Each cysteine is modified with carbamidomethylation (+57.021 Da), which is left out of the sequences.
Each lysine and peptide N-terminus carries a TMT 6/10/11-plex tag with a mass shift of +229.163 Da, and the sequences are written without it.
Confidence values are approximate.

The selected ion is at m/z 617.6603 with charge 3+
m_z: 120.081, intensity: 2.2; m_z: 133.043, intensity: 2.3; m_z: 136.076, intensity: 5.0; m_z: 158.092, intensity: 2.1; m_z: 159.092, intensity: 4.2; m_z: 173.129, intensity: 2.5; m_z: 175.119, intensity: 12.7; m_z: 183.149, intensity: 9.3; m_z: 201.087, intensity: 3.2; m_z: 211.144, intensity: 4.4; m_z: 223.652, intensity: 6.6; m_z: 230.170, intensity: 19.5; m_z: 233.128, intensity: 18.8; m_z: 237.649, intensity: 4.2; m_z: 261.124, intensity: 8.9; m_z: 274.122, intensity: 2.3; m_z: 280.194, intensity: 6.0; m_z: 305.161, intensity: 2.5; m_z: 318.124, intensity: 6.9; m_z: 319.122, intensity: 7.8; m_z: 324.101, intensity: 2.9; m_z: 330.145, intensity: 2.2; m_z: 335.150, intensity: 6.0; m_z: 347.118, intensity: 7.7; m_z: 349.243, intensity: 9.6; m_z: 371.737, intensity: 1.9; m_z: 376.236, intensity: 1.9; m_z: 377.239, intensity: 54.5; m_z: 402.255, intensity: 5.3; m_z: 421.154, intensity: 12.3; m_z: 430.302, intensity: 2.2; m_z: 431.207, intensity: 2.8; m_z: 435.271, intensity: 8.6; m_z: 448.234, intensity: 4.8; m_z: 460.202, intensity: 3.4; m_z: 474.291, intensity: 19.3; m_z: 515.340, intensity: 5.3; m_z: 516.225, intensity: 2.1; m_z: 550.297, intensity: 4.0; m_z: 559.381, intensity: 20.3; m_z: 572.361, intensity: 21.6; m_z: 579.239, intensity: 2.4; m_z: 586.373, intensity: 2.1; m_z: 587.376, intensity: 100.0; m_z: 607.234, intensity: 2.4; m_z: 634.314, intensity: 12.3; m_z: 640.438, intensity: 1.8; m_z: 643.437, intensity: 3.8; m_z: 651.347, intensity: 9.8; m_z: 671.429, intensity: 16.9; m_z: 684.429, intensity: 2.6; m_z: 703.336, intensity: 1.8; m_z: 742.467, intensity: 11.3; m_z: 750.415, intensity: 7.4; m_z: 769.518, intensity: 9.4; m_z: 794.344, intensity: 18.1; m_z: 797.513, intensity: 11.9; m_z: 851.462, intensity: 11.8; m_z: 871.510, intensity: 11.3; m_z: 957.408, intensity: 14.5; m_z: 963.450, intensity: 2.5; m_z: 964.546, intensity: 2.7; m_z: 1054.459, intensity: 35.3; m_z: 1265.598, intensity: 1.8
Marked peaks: F immonium (120.081) | C(cam) immonium (133.043) | Y immonium (136.076) | y1-NH3 (158.092) | W immonium (159.092) | y1 (175.119) | PI-CO internal (183.149) | PI internal (211.144) | cleaved tag (230.170) | PY-CO internal (233.128) | PY internal (261.124) | LC internal (274.122) | y2-NH3 (318.124) | CW-CO internal (319.122) | YC internal (324.101) | y2 (335.150) | CW internal (347.118) | a1 (349.243) | b1 (377.239) | PYC internal (421.154) | y3-NH3 (431.207) | y3 (448.234) | CWL internal (460.202) | b2 (474.291) | a3 (559.381) | b3 (587.376) | PYCW internal (607.234) | y4 (634.314) | b4 (684.429) | a5 (769.518) | y5 (794.344) | b5 (797.513) | y6 (957.408) | y7 (1054.459)
Peptide: FPIPLPYCWLCR (firm, 99%)
Modified residues: only the fixed ones
Theoretical neutral mass: 1849.9574 Da
Precursor error: +0.9 ppm
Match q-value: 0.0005
Neutral mass: 1849.959 Da
Order not fixed by the main ion series: none

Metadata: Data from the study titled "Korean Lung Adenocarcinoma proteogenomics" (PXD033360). Species sampled: Homo sapiens. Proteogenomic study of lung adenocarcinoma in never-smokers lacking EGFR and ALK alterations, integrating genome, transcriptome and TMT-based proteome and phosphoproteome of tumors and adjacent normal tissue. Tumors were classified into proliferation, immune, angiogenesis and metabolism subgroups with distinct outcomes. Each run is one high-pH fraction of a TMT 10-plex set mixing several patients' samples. Experimental condition: material: lung tissue; clinical group: never-smoker lung adenocarcinoma without EGFR or ALK alteration; extract: tryptic peptides, high-pH reversed-phase fraction, global proteome; fraction: 12. Proteolysis: trypsin. Instrument: Q Exactive, HCD.